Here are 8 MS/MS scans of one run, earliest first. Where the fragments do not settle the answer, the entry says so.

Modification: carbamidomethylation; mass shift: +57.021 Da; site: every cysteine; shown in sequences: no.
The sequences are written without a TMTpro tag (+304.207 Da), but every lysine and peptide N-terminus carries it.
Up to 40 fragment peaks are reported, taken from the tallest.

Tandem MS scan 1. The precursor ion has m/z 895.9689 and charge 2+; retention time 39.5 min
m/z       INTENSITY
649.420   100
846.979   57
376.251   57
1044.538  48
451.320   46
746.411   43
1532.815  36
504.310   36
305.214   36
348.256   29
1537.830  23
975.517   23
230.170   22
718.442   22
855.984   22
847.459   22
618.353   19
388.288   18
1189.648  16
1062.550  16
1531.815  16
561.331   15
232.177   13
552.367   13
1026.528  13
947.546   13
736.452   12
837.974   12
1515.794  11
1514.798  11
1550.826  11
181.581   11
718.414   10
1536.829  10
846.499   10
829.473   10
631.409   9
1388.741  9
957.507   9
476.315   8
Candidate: AQGGQTQS(+79.97)PTK
Chance of being right: 0.99
Modified residues: phosphorylation on S8; Matched intensity: 70%; From protein: Adenylyl cyclase-associated protein 2 (CAP2, P40123); Order taken from the database: none
Peaks accounted for:
m/z 305.21: tag ion
m/z 348.26: a1
m/z 376.25: b1
m/z 451.32: y1
m/z 476.32: a2
m/z 504.31: b2
m/z 552.37: y2
m/z 561.33: b3
m/z 618.35: b4
m/z 631.41: y3-H2O
m/z 649.42: y3
m/z 718.41: a5
m/z 718.44: y4-H3PO4
m/z 746.41: b5
m/z 846.50: y5-H3PO4
m/z 846.98: p-H3PO4^2
m/z 847.46: b6
m/z 947.55: y6-H3PO4
m/z 957.51: b7-H2O
m/z 975.52: b7
m/z 1044.54: b8-H3PO4
m/z 1189.65: y9-H3PO4

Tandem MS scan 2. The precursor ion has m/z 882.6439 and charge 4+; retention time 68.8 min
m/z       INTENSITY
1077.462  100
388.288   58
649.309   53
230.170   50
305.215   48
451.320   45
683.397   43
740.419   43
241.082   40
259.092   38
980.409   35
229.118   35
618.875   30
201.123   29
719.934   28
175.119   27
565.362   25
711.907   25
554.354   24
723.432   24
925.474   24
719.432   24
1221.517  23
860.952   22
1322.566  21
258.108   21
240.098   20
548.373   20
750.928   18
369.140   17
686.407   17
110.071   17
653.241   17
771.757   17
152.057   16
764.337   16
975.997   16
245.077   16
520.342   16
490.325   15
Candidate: EKLQEEGGGS(+79.97)DEEETGSPSEDGMQSAR
Chance of being right: 0.98
Modified residues: phosphorylation on S10; Matched intensity: 58%; From protein: Periodic tryptophan protein 1 homolog (PWP1, Q13610); Order taken from the database: E1-L3, G9-E14, G16-S17, S19-E20, G22-A26
Peaks accounted for:
m/z 175.12: y1
m/z 240.10: int. QE-H2O
m/z 241.08: int. EE-H2O
m/z 245.08: int. DE
m/z 258.11: int. QE
m/z 259.09: int. EE
m/z 305.22: tag ion
m/z 490.33: b3^2
m/z 554.35: b4^2
m/z 618.88: b5^2
m/z 649.31: y6
m/z 683.40: b6^2
m/z 711.91: b7^2
m/z 740.42: b8^2
m/z 764.34: y7
m/z 860.95: b11-H3PO4^2
m/z 925.47: b12-H3PO4^2
m/z 980.41: y9
m/z 1077.46: y10
m/z 1221.52: y12
m/z 1322.57: y13

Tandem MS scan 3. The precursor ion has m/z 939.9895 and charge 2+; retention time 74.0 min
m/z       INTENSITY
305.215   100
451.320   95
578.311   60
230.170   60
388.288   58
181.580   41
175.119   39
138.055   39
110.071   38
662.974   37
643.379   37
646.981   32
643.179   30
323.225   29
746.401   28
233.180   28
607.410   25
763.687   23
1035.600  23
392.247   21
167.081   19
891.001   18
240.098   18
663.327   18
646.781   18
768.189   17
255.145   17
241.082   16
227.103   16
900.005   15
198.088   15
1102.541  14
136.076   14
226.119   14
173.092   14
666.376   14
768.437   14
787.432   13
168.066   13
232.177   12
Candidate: SADVS(+79.97)PTTEGVK
Chance of being right: 0.90
Modified residues: phosphorylation on S5; Matched intensity: 32%; From protein: Tripartite motif-containing protein 2 (TRIM2, Q9C040); Order taken from the database: A2-D3, V4-S5, P6-E9, G10-V11
Peaks accounted for:
m/z 305.22: tag ion
m/z 392.25: b1
m/z 451.32: y1
m/z 578.31: b3
m/z 607.41: y3
m/z 746.40: b5-H3PO4
m/z 891.00: p-H3PO4^2
m/z 1035.60: y7

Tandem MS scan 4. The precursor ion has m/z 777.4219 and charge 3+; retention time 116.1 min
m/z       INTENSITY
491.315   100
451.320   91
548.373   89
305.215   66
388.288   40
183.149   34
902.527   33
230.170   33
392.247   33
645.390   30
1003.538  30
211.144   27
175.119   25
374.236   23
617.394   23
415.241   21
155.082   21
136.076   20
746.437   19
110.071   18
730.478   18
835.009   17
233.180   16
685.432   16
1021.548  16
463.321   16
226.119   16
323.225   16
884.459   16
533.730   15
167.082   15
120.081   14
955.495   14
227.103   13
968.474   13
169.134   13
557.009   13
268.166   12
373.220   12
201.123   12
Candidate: SVPGTTSSPLVGDIS(+79.97)PK
Chance of being right: 0.99
Modified residues: phosphorylation on S15; Matched intensity: 60%; From protein: Sex comb on midleg-like protein 2 (SCML2, Q9UQR0); Order taken from the database: P3-G4, T6-S8, P9-S15
Peaks accounted for:
m/z 155.08: int. PG
m/z 183.15: int. PL-CO
m/z 211.14: int. PL
m/z 305.22: tag ion
m/z 392.25: b1
m/z 451.32: y1
m/z 463.32: a2
m/z 491.32: b2
m/z 548.37: y2
m/z 617.39: y3-H3PO4
m/z 645.39: b4
m/z 730.48: y4-H3PO4
m/z 746.44: b5
m/z 902.53: y6-H3PO4
m/z 1003.54: b8-H2O
m/z 1021.55: b8

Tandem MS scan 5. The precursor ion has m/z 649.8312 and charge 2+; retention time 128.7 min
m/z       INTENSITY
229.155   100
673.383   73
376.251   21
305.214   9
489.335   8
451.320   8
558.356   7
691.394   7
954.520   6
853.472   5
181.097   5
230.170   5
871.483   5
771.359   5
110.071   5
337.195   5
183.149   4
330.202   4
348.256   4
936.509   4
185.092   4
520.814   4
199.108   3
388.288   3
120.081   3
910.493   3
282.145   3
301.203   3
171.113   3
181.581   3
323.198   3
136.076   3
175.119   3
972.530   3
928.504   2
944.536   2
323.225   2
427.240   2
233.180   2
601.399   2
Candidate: ALS(+79.97)DPTTPL
Chance of being right: 0.95
Modified residues: phosphorylation on S3; Matched intensity: 73%; From protein: Rho guanine nucleotide exchange factor 40 (ARHGEF40, Q8TER5); Order taken from the database: S3-D4, P5-T6, P8-L9
Peaks accounted for:
m/z 171.11: int. PT-CO
m/z 181.10: int. PT-H2O
m/z 199.11: int. PT
m/z 229.16: y2
m/z 305.21: tag ion
m/z 330.20: y3
m/z 348.26: a1
m/z 376.25: b1
m/z 489.34: b2
m/z 558.36: b3-H3PO4
m/z 673.38: b4-H3PO4
m/z 771.36: b4
m/z 871.48: b6-H3PO4
m/z 972.53: b7-H3PO4

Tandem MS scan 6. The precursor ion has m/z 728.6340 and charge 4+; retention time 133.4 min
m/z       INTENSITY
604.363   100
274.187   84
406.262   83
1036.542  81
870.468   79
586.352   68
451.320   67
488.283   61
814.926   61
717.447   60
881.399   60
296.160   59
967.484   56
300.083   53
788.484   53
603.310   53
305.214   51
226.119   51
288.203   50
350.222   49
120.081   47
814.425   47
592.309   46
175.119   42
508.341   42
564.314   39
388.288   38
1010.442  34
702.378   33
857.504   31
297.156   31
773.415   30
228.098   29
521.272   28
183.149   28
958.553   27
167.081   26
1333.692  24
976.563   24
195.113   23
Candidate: TPTLASTPIPPTPQAPS(+79.97)PAVDAEIR
Chance of being right: 0.95
Modified residues: phosphorylation on S17; Matched intensity: 65%; From protein: Nestin (NES, P48681); Order taken from the database: P2-T3, S6-T7, P8-S17, A22-E23
Peaks accounted for:
m/z 175.12: y1
m/z 195.11: int. PP
m/z 226.12: int. PQ
m/z 288.20: y2
m/z 296.16: int. PPT
m/z 297.16: int. PQA
m/z 305.21: tag ion
m/z 406.26: b1
m/z 488.28: y4
m/z 521.27: int. PPTPQ
m/z 586.35: b3-H2O
m/z 592.31: int. PPTPQA
m/z 603.31: y5
m/z 604.36: b3
m/z 702.38: y6
m/z 717.45: b4
m/z 773.42: y7
m/z 788.48: b5
m/z 814.43: y16-H3PO4^2
m/z 814.93: y16-H3PO4^2 M+1
m/z 857.50: b6-H2O
m/z 870.47: y8
m/z 958.55: b7-H2O
m/z 976.56: b7
m/z 1036.54: y10-H3PO4

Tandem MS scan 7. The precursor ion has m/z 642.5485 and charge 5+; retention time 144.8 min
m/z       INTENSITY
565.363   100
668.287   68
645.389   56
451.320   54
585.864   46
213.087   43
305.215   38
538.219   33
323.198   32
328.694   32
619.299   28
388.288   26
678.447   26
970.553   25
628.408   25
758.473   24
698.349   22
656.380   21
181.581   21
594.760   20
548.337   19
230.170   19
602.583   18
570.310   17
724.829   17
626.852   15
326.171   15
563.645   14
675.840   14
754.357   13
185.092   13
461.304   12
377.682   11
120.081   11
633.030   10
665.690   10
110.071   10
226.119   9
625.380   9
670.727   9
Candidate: RGS(+79.97)S(+79.97)PGSLEIPKDLPDILNK
Chance of being right: 0.90
Modified residues: phosphorylation on S3 and phosphorylation on S4; Matched intensity: 64%; From protein: Ral GTPase-activating protein subunit alpha-1 (RALGAPA1, Q6GYQ0); Order taken from the database: R1-E9, P11-D13, L14-I17
Peaks accounted for:
m/z 185.09: int. PD-CO
m/z 213.09: int. PD
m/z 305.22: tag ion
m/z 326.17: int. DLP
m/z 377.68: b4-H3PO4^2
m/z 451.32: y1
m/z 538.22: b7-H2O^2
m/z 548.34: y2-NH3
m/z 565.36: y2
m/z 594.76: b8-H2O^2
m/z 619.30: b9-H3PO4^2
m/z 645.39: int. PKD
m/z 668.29: b9^2
m/z 675.84: b10-H3PO4^2
m/z 678.45: y3
m/z 698.35: b13^3
m/z 724.83: b10^2
m/z 754.36: b4-H3PO4
m/z 758.47: int. IPKD
m/z 970.55: int. PKDLPD

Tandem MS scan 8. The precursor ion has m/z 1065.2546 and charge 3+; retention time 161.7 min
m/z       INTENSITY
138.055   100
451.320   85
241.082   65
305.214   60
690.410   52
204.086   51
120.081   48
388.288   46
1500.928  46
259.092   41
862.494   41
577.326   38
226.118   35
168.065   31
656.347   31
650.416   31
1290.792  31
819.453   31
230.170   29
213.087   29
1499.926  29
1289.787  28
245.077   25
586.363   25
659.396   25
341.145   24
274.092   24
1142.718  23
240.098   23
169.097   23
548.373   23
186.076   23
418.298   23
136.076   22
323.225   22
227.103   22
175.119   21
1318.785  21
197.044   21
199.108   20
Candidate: ERPISLGIFPLPAGDGLLT(+79.97)PDAQK
Chance of being right: 0.60
Competing matches: something unlisted (0.40)
Peaks accounted for:
m/z 120.08: imm. F
m/z 305.21: tag ion
m/z 451.32: y1
m/z 586.36: y8-H3PO4^2
m/z 650.42: y3
m/z 659.40: b9^2
m/z 862.49: y5

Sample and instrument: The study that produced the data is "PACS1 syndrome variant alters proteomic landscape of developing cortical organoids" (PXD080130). The sample originates from Homo sapiens. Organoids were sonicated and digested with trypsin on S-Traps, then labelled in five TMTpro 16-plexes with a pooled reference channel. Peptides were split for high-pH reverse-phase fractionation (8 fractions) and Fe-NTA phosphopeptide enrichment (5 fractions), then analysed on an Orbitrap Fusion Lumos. For digestion, trypsin was used. Acquired on Orbitrap Fusion Lumos with HCD.